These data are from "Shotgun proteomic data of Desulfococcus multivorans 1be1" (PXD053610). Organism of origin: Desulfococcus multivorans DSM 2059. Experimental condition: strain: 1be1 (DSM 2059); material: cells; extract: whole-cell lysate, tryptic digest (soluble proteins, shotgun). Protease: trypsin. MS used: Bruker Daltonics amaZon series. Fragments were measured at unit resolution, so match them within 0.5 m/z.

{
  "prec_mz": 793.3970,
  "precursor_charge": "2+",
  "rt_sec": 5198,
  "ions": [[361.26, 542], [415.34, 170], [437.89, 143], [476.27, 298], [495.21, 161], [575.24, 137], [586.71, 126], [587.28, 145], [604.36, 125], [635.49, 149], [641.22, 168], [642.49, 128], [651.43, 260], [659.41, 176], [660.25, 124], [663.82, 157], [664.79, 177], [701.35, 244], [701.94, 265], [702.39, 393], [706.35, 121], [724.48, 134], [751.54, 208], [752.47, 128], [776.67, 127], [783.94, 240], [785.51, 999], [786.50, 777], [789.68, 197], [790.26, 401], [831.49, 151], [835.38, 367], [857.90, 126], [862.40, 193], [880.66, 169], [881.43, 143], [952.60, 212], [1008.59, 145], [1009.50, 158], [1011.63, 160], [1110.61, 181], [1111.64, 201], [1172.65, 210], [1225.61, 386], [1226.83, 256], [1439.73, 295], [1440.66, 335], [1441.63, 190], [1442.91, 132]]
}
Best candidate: ALTEYGAEFKDTIK
Confidence: very strong
Other candidates: none in contention
Monoisotopic mass: 1584.8035 Da
Precursor mass error: -15.2 ppm
Matched intensity: 31%
Backbone bonds with an ion: 10 of 13
Source protein: ATP synthase subunit alpha (atpA, S7UXU7)
Location: 492-505
Precursor neutral mass: 1584.779 Da
Order not fixed by the main ion series: A1-L2, T3-E4, G6-A7
Peaks accounted for: 361.26 y3, 1225.61 b11, 835.38 b8, 476.27 y4, 1439.73 b13, 701.35 y12^2, 751.54 y6, 1110.61 b10, 415.34 b4, 663.82 b12^2, 587.28 y5-17, 1008.59 y9, 752.47 y6 iso1, 604.36 y5, 706.35 b7